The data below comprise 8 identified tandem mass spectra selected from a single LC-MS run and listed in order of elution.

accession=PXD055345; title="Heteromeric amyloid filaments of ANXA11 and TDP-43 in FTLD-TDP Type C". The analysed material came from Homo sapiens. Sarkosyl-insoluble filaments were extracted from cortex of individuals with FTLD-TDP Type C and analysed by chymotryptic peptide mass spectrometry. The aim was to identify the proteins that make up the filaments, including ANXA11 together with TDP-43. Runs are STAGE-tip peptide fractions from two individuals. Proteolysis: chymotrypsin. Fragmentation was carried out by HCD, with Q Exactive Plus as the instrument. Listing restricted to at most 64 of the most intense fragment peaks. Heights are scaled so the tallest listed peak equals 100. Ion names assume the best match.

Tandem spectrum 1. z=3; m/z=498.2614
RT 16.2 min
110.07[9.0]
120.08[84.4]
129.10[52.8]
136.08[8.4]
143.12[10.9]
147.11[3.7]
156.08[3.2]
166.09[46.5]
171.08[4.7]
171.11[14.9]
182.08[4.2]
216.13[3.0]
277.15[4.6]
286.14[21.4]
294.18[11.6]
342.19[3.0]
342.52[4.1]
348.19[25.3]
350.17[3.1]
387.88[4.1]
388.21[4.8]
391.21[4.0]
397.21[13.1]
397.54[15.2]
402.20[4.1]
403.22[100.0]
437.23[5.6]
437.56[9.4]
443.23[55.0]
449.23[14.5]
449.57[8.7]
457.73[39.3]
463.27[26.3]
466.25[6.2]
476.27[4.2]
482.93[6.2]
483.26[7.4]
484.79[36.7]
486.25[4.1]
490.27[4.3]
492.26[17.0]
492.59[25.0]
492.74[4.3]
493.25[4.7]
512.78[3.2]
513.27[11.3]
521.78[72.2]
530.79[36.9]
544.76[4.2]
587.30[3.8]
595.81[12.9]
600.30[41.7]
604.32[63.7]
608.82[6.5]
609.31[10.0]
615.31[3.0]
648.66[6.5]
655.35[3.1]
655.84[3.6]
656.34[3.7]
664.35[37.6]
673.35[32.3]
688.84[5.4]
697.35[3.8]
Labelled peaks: {"403.22": "y9^3", "120.08": "Imm-F", "604.32": "y9^2", "166.09": "y1", "600.30": "b10^2", "664.35": "b11^2", "492.59": "p-NH3^3", "286.14": "b3", "492.26": "p-H2O^3", "171.11": "b2", "595.81": "y9-NH3^2", "294.18": "y2", "143.12": "a2", "688.84": "y11-NH3^2", "277.15": "y2-NH3", "492.74": "b8^2", "697.35": "y11^2", "656.34": "b11-NH3^2 M+1", "655.84": "b11-NH3^2", "655.35": "b11-H2O^2"}
Possible sequences:
* VADPRRC(cam)ESKKF	firm

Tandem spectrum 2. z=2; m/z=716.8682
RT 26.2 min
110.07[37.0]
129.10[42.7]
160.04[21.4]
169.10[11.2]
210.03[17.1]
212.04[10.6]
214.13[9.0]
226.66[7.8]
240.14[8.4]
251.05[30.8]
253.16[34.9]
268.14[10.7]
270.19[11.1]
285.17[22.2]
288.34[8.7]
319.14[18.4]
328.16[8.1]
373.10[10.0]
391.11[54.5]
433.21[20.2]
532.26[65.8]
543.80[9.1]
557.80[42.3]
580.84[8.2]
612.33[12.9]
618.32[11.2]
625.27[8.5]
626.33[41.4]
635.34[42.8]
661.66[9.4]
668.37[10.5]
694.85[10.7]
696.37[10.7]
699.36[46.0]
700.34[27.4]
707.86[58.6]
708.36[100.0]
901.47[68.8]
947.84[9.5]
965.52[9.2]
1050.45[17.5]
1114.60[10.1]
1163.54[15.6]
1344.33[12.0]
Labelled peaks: {"708.36": "p-NH3^2", "901.47": "b9", "532.26": "y4", "707.86": "p-H2O^2", "557.80": "b11^2", "626.33": "b12^2", "110.07": "Imm-H", "253.16": "b2-NH3", "319.14": "y2", "1163.54": "y11", "270.19": "b2", "1114.60": "b11", "214.13": "int. GR"}
Possible sequences:
* LRISTASGDGRHY	good

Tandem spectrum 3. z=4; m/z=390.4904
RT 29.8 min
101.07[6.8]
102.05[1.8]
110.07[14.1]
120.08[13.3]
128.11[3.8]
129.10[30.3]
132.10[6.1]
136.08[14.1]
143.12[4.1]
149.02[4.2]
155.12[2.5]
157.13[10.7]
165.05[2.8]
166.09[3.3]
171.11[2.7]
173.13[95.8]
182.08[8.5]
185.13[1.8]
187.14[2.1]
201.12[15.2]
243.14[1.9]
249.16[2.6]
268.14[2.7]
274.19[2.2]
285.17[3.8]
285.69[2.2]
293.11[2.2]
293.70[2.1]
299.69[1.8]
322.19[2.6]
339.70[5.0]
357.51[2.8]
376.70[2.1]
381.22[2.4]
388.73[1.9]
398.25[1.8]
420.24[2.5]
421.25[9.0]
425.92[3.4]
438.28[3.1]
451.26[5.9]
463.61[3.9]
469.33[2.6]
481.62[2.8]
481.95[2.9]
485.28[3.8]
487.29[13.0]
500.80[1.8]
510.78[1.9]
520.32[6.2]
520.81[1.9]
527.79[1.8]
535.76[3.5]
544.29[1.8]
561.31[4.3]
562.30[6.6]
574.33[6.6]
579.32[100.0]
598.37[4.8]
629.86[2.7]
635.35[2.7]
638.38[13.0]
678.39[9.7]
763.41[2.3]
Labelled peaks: {"120.08": "Imm-F", "487.29": "y12^3", "638.38": "y10^2", "421.25": "y3", "101.07": "Imm-Q", "574.33": "y9^2", "520.32": "y4", "143.12": "a2", "463.61": "y11^3", "425.92": "y10^3", "166.09": "y1", "635.35": "y5", "629.86": "y10-NH3^2", "171.11": "b2", "322.19": "y2", "763.41": "y6"}
Possible sequences:
* VAIKKKQQDVVRF	firm

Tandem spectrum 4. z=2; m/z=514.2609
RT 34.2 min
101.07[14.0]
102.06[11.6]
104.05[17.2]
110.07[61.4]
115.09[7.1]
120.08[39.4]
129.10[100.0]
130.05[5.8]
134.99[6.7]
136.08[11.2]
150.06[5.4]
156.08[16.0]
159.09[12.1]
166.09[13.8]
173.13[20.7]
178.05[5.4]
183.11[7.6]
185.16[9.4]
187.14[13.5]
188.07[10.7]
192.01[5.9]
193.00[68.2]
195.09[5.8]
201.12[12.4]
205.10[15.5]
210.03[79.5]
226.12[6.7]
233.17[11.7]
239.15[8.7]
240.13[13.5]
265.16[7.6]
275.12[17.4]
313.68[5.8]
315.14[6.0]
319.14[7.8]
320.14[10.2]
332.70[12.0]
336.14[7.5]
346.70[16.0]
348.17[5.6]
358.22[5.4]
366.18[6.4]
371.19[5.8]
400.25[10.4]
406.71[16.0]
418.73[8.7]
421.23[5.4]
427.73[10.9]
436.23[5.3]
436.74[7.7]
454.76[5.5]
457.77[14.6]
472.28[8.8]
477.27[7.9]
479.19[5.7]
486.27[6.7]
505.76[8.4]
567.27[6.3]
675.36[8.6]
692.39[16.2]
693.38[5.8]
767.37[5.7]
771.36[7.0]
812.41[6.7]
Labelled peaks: {"110.07": "Imm-H", "104.05": "Imm-M", "692.39": "b6", "346.70": "b6^2", "205.10": "y1", "101.07": "Imm-Q", "240.13": "b2-NH3", "159.09": "Imm-W", "239.15": "b2-H2O", "675.36": "b6-NH3", "505.76": "p-NH3^2", "336.14": "y2", "771.36": "y6", "436.23": "int. LQGH"}
Possible sequences:
* KQLQGHMW	good

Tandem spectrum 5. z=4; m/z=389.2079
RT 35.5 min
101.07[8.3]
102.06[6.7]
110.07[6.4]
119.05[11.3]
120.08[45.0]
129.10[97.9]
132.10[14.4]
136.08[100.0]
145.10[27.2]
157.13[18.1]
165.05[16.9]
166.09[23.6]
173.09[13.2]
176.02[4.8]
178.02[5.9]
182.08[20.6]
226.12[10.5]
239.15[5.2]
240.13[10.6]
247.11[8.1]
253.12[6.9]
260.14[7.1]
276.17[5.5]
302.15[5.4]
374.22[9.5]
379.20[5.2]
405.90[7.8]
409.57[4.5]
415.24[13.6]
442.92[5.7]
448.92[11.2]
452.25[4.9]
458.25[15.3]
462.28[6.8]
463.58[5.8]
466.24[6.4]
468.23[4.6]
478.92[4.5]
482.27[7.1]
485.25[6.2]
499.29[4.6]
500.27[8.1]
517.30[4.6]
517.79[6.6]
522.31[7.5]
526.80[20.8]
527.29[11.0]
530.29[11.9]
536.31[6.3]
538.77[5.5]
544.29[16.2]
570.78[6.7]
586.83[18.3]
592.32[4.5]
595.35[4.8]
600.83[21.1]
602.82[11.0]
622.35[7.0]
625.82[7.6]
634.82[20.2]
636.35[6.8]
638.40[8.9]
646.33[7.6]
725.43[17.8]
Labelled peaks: {"136.08": "Imm-Y", "145.10": "a2", "182.08": "y1", "634.82": "y10^2", "458.25": "b12^3", "415.24": "b11^3", "173.09": "b2", "625.82": "y10-H2O^2", "622.35": "b11^2", "102.06": "Imm-E", "570.78": "y9^2"}
Possible sequences:
* TAIKADRTRVMEY	good

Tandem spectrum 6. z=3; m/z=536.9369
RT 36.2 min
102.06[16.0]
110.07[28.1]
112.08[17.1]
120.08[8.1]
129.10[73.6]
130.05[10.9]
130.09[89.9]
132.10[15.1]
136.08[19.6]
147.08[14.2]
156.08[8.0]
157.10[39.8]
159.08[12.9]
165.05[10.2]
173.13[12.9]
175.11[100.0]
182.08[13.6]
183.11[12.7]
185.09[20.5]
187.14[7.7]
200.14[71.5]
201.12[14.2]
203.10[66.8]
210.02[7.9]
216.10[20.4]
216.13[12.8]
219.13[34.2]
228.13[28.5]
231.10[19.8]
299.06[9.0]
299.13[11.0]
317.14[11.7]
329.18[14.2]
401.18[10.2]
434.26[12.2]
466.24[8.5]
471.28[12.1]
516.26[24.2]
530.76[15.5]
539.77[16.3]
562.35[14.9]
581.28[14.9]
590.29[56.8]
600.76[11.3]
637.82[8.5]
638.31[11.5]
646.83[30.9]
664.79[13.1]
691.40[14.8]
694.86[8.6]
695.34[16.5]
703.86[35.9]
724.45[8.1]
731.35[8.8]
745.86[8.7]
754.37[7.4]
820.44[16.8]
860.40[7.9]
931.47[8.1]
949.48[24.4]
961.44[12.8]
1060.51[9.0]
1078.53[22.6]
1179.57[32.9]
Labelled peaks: {"175.11": "a2", "200.14": "int. NL-CO", "203.10": "b2", "590.29": "y10^2", "703.86": "y12^2", "219.13": "y2", "1179.57": "y10", "646.83": "y11^2", "228.13": "int. NL", "949.48": "y8", "1078.53": "y9", "185.09": "b2-H2O", "216.10": "int. TN", "231.10": "int. TE", "820.44": "y7", "695.34": "y12-NH3^2", "539.77": "y9^2", "102.06": "Imm-E", "530.76": "y9-H2O^2", "132.10": "y1", "581.28": "y10-H2O^2", "562.35": "y5", "691.40": "y6", "201.12": "y2-H2O", "329.18": "int. TNL", "216.13": "int. KS", "434.26": "y4", "317.14": "b3", "299.13": "b3-H2O", "1060.51": "y9-H2O", "745.86": "y13-NH3^2", "466.24": "y8-H2O^2", "637.82": "y11-H2O^2", "931.47": "y8-H2O", "754.37": "y13^2"}
Possible sequences:
* TTNLTEEEEKSKSL	firm

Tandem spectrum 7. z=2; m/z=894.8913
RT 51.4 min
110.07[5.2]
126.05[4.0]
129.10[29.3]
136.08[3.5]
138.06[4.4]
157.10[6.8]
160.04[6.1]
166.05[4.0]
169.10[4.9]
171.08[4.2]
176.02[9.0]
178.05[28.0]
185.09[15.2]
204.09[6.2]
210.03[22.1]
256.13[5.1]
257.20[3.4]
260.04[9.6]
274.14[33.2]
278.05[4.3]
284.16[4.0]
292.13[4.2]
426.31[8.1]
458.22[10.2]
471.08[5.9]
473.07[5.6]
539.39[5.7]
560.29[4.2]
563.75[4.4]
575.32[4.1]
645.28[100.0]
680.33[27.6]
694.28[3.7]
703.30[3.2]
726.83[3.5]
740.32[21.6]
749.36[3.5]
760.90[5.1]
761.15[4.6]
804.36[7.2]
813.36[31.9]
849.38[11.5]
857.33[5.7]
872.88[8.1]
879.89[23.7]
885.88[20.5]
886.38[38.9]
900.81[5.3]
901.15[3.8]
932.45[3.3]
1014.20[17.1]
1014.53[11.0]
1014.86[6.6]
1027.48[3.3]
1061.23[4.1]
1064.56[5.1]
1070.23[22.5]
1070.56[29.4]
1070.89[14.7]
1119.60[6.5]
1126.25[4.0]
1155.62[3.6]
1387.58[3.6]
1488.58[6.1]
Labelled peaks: {"645.28": "y9^2", "886.38": "p-NH3^2", "740.32": "b12^2", "885.88": "p-H2O^2", "185.09": "b2", "804.36": "b13^2", "157.10": "a2", "1488.58": "y11-NH3", "857.33": "y6", "292.13": "y2-H2O", "284.16": "b3", "694.28": "y10-NH3^2", "136.08": "Imm-Y", "932.45": "b8"}
Possible sequences:
* SPVTDFREAC(cam)C(cam)RQY	good

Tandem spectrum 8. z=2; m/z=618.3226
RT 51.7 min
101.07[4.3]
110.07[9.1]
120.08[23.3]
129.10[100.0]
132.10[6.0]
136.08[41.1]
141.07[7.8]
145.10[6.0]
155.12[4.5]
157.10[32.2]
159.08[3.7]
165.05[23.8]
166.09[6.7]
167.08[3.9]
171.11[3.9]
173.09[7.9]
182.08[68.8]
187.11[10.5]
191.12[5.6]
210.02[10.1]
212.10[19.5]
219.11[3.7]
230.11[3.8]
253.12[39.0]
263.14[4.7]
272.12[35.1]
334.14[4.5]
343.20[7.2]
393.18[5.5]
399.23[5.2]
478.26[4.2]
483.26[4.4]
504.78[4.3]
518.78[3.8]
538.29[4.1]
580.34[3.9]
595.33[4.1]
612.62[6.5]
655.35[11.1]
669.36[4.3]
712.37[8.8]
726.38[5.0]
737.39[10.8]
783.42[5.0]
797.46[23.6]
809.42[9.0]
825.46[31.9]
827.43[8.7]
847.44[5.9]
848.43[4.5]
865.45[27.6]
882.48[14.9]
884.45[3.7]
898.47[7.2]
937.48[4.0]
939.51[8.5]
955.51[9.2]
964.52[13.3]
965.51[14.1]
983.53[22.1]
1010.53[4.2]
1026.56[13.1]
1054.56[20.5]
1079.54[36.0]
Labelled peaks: {"129.10": "a2", "182.08": "y1", "136.08": "Imm-Y", "253.12": "y2", "1079.54": "y10", "272.12": "b3", "157.10": "b2", "825.46": "b8", "865.45": "y8", "797.46": "a8", "983.53": "b10", "1054.56": "b11", "212.10": "int. GTA-H2O", "882.48": "b9", "965.51": "b10-H2O", "964.52": "y9", "1026.56": "a11", "655.35": "b6", "737.39": "y7", "712.37": "b7", "173.09": "int. TA", "141.07": "int. GT-H2O", "343.20": "int. IGTA", "145.10": "int. TA-CO", "847.44": "y8-H2O", "393.18": "y4-H2O", "848.43": "y8-NH3", "483.26": "b10-H2O^2", "101.07": "Imm-Q", "171.11": "int. GI", "518.78": "b11-H2O^2", "230.11": "int. GTA", "159.08": "int. GT"}
Possible sequences:
* GVDVQRGIGTAY	firm